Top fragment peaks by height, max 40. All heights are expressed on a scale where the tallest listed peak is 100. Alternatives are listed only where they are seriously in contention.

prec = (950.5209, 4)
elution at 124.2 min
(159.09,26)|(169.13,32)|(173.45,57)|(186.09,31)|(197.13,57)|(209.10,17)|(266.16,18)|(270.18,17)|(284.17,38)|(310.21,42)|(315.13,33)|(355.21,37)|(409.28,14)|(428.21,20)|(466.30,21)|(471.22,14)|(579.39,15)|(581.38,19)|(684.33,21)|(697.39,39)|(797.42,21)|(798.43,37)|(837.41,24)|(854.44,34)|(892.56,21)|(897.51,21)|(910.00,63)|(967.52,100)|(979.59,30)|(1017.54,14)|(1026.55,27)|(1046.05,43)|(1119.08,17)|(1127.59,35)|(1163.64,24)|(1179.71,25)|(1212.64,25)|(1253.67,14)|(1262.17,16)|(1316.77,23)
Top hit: NAELQQLGIPVIVGIYGTNPAGGGYHSISPTILIAHK - 0.99
Modified residues: none; Error: +2.0 ppm; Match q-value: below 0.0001; From protein: Glutaconyl-CoA decarboxylase subunit alpha (gcdA, D5RC23); Taxon: Fusobacterium nucleatum; Observed mass: 3798.054 Da; Residues the ladder does not order: N1-A2, P10-V11, G14-I15, T18-N19, P20-Y25, S27-I28, P30-I32, H36-K37
Peaks accounted for:
m/z 169.13: internal-PV-CO
m/z 186.09: b2
m/z 197.13: internal-PV
m/z 209.10: internal-AH
m/z 266.16: y2-H2O
m/z 270.18: internal-IVG
m/z 284.17: y2
m/z 310.21: internal-IPV
m/z 315.13: b3
m/z 355.21: y3
m/z 409.28: internal-PVIV
m/z 428.21: b4
m/z 466.30: internal-PVIVG
m/z 579.39: internal-PVIVGI
m/z 581.38: y5
m/z 684.33: b6
m/z 797.42: b7
m/z 837.41: b8-NH3
m/z 854.44: b8
m/z 892.56: y8
m/z 910.00: y18++
m/z 967.52: b9
m/z 979.59: y9
m/z 1017.54: y20++
m/z 1046.05: y21++
m/z 1119.08: y22-NH3++
m/z 1127.59: y22++
m/z 1163.64: b11
m/z 1179.71: y11
m/z 1212.64: y24++
m/z 1253.67: y25-NH3++
m/z 1262.17: y25++
m/z 1316.77: y12
Apparently also in the isolation window: GANDIIEIEVDPAWANLEVTPLNEPK, 3+, precursor 949.82. Ions: b5 471.22, y6 697.39, y7 798.43, y8 897.51, y9 1026.55

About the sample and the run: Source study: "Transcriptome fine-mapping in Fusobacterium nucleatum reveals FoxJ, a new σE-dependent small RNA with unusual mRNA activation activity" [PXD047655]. Source species: Fusobacterium nucleatum subsp. nucleatum ATCC 23726. Experimental condition: strain: ATCC 23726; material: cells; genome: NZ_CP028109.1. Protease: trypsin. Run on Orbitrap Fusion, fragmented with HCD.